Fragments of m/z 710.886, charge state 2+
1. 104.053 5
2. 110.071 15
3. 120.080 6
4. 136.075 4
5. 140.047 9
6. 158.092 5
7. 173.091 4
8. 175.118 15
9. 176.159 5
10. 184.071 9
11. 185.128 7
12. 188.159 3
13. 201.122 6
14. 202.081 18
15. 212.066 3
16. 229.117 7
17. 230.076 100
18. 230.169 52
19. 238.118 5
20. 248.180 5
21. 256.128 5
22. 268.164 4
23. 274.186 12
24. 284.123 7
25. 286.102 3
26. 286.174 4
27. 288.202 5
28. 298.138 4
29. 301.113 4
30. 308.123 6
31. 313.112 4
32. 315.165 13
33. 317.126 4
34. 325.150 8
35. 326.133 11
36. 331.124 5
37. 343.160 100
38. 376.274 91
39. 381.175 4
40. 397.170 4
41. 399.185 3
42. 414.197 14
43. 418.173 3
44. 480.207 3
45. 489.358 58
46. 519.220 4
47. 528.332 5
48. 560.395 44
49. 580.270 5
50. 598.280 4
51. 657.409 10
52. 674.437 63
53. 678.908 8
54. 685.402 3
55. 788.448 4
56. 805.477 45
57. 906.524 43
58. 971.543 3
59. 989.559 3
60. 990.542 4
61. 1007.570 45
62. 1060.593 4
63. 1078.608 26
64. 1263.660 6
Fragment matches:
376.274  y1+ +K[+229.1629]
489.358  y2+ +L
560.395  y3+ +A
674.437  y4+ +N
805.477  y5+ +M
906.524  y6+ +T
1007.570  y7+ +T
1078.608  y8+ +A
230.076  b2+ +ND
343.160  b3+ +L
414.197  b4+ +A
657.409  y4-NH3+
788.448  y5-NH3+
989.559  y7-H2O+
990.542  y7-NH3+
1060.593  y8-H2O+
212.066  b2-H2O+
325.150  b3-H2O+
326.133  b3-NH3+
397.170  b4-NH3+
598.280  b6-H2O+
202.081  a2+
315.165  a3+
173.091  internal AT
185.128  internal LA
201.122  internal DL-CO
229.117  internal DL
268.164  internal LAT-H2O
286.174  internal LAT
317.126  internal MNA
418.173  internal TMNA
104.053  imm(M)
230.169  tag ion
Peptide candidates:
1. NDLATTMNALK[+229.1629], 99%
Molecular formula: C57[13C]4H106N15[15N]O20S | Calculated mass: 1419.7595 Da | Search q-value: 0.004 | Organism: Nematostella vectensis | Measured neutral mass: 1419.757 Da | Stretches of unproven order: N1-D2

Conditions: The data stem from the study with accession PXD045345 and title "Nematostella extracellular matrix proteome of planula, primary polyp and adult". Derived from Nematostella vectensis. Experimental condition: material: decellularized mesoglea (extracellular matrix). Cleavage enzyme: trypsin. The experiment used Q Exactive as its mass spectrometer.